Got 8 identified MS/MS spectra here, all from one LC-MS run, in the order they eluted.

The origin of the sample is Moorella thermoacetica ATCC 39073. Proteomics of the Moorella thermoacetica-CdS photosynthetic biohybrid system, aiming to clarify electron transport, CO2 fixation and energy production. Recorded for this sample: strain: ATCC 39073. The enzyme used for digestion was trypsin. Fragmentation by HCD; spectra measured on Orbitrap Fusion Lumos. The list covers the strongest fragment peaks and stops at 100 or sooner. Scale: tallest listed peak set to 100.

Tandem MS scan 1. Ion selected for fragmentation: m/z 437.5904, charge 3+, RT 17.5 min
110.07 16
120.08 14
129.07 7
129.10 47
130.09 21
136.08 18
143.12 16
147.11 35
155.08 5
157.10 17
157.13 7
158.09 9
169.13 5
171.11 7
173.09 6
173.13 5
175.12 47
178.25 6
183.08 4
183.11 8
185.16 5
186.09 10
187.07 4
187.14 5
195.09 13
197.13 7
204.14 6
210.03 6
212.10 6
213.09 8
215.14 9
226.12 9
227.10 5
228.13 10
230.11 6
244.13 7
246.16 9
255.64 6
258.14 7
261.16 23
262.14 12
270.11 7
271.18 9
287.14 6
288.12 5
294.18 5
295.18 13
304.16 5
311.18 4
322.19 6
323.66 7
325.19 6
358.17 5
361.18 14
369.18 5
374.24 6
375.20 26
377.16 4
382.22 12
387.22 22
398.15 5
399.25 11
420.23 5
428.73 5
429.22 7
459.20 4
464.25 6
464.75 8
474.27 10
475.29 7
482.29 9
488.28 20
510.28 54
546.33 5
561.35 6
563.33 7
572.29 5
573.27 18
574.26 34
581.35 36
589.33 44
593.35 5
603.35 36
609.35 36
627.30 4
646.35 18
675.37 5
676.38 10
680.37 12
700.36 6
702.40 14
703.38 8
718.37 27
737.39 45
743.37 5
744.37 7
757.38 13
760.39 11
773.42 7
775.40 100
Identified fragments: {"147.11": "y1", "261.16": "y2", "374.24": "y3", "475.29": "y4", "546.33": "y5", "603.35": "y6", "382.22": "b4", "510.28": "b5", "255.64": "b5(2+)", "609.35": "b6", "129.10": "y1-18", "130.09": "y1-17", "244.13": "y2-17", "482.29": "a5", "581.35": "a6"}
Candidates:
1. RPGAQVVGATINK: 99%
Chemical formula: C56H99N19O17

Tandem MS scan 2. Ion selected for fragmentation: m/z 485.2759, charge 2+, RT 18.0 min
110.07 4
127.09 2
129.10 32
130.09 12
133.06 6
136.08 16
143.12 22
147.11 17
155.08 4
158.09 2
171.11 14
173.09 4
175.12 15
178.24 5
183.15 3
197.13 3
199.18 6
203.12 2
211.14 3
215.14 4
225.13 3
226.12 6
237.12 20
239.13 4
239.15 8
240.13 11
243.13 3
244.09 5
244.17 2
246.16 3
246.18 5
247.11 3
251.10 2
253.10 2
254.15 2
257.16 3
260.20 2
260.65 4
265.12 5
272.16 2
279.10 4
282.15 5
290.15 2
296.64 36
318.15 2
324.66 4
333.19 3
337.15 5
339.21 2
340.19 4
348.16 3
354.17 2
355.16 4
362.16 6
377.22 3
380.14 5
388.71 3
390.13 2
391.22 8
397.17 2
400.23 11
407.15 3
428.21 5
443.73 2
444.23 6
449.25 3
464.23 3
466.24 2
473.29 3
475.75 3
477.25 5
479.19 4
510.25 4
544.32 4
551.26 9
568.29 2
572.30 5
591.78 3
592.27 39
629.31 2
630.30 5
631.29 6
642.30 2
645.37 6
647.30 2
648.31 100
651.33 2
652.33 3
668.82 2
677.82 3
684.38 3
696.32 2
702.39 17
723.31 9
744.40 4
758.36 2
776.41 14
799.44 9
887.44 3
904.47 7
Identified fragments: {"175.12": "y1", "246.16": "y2", "473.29": "y4", "544.32": "y5", "645.37": "y6", "702.39": "y7", "799.44": "y8", "400.23": "y8(2+)", "171.11": "b2", "158.09": "y1-17", "684.38": "y7-18", "391.22": "y8-18(2+)", "143.12": "a2"}
Candidates:
1. VAPGTANLAR: 99%
Chemical formula: C41H72N14O13

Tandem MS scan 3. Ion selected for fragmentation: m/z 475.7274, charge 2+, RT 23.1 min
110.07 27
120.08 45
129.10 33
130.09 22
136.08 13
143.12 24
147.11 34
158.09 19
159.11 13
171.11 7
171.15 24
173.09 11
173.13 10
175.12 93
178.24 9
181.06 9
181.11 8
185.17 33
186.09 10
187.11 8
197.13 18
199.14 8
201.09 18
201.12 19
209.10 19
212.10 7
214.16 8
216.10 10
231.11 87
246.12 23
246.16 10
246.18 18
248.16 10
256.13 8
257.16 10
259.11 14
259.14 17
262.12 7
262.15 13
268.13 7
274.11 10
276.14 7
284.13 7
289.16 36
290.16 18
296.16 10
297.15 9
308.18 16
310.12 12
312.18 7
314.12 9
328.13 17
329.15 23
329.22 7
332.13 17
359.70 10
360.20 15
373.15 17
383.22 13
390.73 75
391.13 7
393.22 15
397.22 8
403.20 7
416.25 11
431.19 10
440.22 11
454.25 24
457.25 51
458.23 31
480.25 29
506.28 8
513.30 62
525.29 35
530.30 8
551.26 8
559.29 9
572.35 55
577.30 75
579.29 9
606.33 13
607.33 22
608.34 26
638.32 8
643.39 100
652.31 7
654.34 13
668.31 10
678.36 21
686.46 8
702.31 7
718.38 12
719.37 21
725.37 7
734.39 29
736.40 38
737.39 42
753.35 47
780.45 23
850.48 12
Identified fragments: {"175.12": "y1", "668.31": "y5", "212.10": "b2", "559.29": "b5", "158.09": "y1-17", "136.08": "imm Y"}
Candidates:
1. NPAYLC[Carbamidomethyl]GR: 90%
Chemical formula: C40H63N13O12S

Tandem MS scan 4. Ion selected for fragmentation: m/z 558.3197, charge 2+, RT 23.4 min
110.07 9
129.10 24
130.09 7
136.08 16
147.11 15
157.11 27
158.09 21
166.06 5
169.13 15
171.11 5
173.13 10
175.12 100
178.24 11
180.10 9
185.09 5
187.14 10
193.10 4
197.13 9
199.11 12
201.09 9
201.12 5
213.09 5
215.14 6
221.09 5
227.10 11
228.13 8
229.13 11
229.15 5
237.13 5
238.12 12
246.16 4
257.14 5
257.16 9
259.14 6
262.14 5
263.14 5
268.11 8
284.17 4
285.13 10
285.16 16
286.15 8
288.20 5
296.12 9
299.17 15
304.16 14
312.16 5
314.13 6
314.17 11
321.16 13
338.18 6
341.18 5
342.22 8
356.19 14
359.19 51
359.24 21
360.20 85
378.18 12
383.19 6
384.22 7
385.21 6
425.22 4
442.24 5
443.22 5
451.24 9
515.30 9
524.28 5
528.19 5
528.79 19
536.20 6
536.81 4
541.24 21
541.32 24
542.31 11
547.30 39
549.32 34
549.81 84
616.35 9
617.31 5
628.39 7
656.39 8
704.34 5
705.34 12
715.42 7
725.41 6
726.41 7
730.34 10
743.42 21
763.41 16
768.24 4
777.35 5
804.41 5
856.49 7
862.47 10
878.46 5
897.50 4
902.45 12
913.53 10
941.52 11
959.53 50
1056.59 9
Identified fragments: {"175.12": "y1", "616.35": "y6", "763.41": "y7", "862.47": "y8", "959.53": "y9", "656.39": "b6", "743.42": "b7", "941.52": "b9", "157.11": "y1-18", "158.09": "y1-17", "259.14": "y2-17", "356.19": "y3-17", "442.24": "y4-18", "443.22": "y4-17", "237.13": "b2-17", "725.41": "b7-18", "628.39": "a6", "715.42": "a7", "913.53": "a9", "549.32": "precursor-18(2+)", "549.81": "precursor-17(2+)", "341.18": "internal GVSP"}
Candidates:
1. RPVFGVSPTR: 99%
Chemical formula: C50H82N16O13

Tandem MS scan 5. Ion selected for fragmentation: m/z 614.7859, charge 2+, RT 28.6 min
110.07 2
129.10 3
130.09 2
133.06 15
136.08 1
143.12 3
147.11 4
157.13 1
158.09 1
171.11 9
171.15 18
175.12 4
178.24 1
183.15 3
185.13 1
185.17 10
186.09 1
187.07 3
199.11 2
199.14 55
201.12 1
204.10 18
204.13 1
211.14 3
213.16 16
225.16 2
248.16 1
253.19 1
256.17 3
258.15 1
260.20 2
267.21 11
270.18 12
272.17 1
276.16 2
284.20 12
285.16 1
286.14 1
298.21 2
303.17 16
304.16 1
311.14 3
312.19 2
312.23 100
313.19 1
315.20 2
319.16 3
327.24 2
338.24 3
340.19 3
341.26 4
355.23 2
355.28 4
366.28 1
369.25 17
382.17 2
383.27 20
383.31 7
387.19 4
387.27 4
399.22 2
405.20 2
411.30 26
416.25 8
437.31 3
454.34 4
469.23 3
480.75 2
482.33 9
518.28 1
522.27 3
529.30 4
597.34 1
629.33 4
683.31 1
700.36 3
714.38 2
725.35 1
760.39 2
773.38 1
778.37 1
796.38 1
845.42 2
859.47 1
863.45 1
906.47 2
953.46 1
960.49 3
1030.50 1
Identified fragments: {"175.12": "y1", "304.16": "y2", "629.33": "y5", "700.36": "y6", "311.14": "b3", "382.17": "b4", "158.09": "y1-17"}
Candidates:
1. [Gln->pyro-Glu]-QAQAM[Oxidation]APVEER: 90%
Chemical formula: C50H81N15O19S
Probable co-eluting peptide: VVNAMGQPIDGK, 2+, precursor 614.82. Ions: y1 147.11, b2 199.14, y2 204.13, b3 313.19, y3 319.16, y5 529.30, y7 714.38, y8 845.42, y10 1030.50

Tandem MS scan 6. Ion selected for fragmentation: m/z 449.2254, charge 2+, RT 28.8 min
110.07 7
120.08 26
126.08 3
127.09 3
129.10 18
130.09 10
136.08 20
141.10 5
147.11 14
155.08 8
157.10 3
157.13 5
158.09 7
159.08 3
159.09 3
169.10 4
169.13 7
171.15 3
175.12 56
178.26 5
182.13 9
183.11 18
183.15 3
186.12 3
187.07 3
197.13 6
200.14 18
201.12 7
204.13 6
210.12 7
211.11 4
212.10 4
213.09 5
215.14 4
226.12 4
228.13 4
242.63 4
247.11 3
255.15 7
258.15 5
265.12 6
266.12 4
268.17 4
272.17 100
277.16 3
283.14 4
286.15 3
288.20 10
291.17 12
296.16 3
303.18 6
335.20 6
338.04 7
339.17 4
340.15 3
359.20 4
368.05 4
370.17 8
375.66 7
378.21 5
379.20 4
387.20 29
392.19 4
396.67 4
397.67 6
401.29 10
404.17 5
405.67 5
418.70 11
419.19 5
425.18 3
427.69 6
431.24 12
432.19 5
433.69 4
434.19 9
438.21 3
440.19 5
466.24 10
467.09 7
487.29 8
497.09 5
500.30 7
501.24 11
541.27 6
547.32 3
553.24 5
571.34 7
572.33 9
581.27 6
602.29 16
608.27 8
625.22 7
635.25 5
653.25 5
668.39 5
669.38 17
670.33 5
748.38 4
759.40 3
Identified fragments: {"175.12": "y1", "387.20": "y3", "501.24": "y4", "602.29": "y5", "296.16": "b3", "158.09": "y1-17", "370.17": "y3-17", "379.20": "b4-18", "155.08": "a2", "268.17": "a3"}
Candidates:
1. [Gln->pyro-Glu]-QAITNPDR: 95%
Chemical formula: C37H60N12O14

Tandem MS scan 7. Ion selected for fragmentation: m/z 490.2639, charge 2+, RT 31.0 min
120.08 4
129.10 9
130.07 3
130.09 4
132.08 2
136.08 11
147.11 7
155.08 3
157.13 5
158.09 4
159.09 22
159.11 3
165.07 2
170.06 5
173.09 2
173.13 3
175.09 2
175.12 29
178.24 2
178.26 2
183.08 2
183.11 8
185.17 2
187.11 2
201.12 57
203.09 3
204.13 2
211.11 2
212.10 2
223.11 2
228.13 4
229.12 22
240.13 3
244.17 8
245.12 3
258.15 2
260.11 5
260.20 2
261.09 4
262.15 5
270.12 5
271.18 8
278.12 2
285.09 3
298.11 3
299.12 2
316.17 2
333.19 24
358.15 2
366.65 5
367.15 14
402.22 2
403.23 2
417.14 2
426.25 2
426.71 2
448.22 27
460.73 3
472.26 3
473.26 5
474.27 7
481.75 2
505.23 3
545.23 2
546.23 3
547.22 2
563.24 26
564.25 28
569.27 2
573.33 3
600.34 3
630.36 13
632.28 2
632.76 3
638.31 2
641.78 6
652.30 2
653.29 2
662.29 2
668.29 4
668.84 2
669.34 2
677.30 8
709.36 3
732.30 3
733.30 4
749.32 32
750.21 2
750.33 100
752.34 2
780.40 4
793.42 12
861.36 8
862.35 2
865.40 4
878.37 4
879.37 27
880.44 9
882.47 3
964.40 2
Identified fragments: {"175.12": "y1", "403.23": "y3", "474.27": "y4", "573.33": "y5", "630.36": "y6", "793.42": "y7", "187.11": "b2", "158.09": "y1-17", "159.11": "a2", "481.75": "precursor-17(2+)", "136.08": "imm Y"}
Candidates:
1. VSYGVAVER: 90%
Chemical formula: C43H70N12O14
Probable co-eluting peptide: VEWDDASR, 2+, precursor 489.22. Ions: b2 229.12, y2 262.15, y3 333.19, y4 448.22, y5 563.24, y6 749.32, y7 878.37

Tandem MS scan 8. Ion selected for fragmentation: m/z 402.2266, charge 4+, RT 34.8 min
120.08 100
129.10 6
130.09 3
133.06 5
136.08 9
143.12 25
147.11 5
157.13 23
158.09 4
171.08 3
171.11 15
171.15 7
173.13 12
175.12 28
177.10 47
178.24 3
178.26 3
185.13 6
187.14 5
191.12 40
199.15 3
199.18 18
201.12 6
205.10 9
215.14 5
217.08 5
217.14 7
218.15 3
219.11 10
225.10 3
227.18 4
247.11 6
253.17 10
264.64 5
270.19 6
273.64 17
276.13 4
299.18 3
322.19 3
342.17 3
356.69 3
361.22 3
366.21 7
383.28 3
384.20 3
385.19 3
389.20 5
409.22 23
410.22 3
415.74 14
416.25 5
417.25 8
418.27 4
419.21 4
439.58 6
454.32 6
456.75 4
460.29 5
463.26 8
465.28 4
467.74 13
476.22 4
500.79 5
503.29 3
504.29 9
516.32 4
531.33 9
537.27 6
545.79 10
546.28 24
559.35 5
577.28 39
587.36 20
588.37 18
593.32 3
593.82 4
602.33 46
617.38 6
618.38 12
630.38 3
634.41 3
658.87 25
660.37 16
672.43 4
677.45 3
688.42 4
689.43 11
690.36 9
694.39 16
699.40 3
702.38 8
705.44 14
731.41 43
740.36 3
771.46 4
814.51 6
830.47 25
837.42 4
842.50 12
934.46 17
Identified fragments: {"175.12": "y1", "322.19": "y2", "409.22": "y3", "546.28": "y4", "273.64": "y4(2+)", "740.36": "y6", "837.42": "y7", "419.21": "y7(2+)", "934.46": "y8", "467.74": "y8(2+)", "545.79": "y9(2+)", "602.33": "y10(2+)", "658.87": "y11(2+)", "439.58": "y11(3+)", "694.39": "y12(2+)", "463.26": "y12(3+)", "219.11": "b2", "516.32": "b5", "158.09": "y1-17", "264.64": "y4-18(2+)", "537.27": "y9-17(2+)", "593.32": "y10-18(2+)", "593.82": "y10-17(2+)", "191.12": "a2", "157.13": "internal AI-28", "185.13": "internal AI", "199.18": "internal II-28", "225.10": "internal HS", "227.18": "internal II", "383.28": "internal IIR", "389.20": "internal PPGH", "454.32": "internal AIIR", "120.08": "imm F"}
Candidates:
1. AFAIIRPPGHHSFR: 99%
Chemical formula: C75H112N24O16